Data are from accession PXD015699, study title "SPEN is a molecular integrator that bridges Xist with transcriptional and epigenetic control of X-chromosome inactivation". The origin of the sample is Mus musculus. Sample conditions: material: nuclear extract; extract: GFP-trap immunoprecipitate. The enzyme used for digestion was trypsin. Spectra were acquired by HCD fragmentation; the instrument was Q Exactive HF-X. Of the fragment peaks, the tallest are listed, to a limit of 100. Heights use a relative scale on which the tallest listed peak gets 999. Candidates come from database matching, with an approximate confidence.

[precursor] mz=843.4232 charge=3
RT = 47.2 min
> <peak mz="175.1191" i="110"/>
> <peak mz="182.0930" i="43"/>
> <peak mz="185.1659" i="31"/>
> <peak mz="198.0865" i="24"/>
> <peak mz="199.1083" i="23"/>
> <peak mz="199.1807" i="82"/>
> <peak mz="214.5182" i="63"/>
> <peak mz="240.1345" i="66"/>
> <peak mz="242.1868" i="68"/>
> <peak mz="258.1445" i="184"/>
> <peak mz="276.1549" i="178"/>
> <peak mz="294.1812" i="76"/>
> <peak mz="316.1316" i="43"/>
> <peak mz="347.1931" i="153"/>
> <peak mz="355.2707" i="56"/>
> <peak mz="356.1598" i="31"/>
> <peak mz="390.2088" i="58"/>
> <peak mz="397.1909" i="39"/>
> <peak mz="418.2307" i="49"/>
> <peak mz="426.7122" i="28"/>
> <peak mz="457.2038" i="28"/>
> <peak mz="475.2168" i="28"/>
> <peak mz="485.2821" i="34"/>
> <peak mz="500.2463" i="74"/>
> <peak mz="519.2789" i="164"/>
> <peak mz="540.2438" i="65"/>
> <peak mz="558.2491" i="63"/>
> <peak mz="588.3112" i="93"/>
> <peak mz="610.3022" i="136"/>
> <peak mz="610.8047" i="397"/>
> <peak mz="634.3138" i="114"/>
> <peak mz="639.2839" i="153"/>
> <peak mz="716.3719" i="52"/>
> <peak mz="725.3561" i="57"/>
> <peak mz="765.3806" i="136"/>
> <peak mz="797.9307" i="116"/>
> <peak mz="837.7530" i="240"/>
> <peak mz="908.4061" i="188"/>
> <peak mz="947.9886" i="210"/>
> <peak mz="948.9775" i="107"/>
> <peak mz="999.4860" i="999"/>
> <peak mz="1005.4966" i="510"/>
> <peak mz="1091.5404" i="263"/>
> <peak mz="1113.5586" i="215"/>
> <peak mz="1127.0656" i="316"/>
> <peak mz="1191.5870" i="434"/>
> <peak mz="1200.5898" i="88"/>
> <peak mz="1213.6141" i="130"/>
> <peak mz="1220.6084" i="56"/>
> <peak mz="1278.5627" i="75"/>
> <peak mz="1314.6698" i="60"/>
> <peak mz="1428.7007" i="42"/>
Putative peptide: LLEEERRLQGQLEQGDDTAAEK
Chance of being right: 90%
Modifications: none
Calculated monoisotopic mass: 2527.2514 Da
Mass error: -1.4 ppm
Matched intensity: 44%
Backbone bonds with an ion: 7 of 21
Source protein: ATP-binding cassette sub-family F member 1 (Abcf1, Q6P542)
Taxon: Mus musculus
Peak assignments: 199.18 -> a2 | 258.14 -> y2-H2O | 276.15 -> y2 | 347.19 -> y3 | 418.23 -> y4 | 519.28 -> y5 | 634.31 -> y6 | 797.93 -> b13 2+ | 837.75 -> p-NH3 3+ | 947.99 -> b16 2+ | 948.98 -> y17-H2O 2+ | 1005.50 -> b17 2+ | 1091.54 -> b19 2+ | 1127.07 -> b20 2+ | 1191.59 -> b21 2+
Further peaks fit a co-eluting peptide: SATNTTLPHMLMSQR, 2+, precursor 844.42. Ions: 175.12 -> y1 | 390.21 -> y3 | 475.22 -> b5 | 765.38 -> y6 | 999.49 -> y8 | 1213.61 -> y10 | 1314.67 -> y11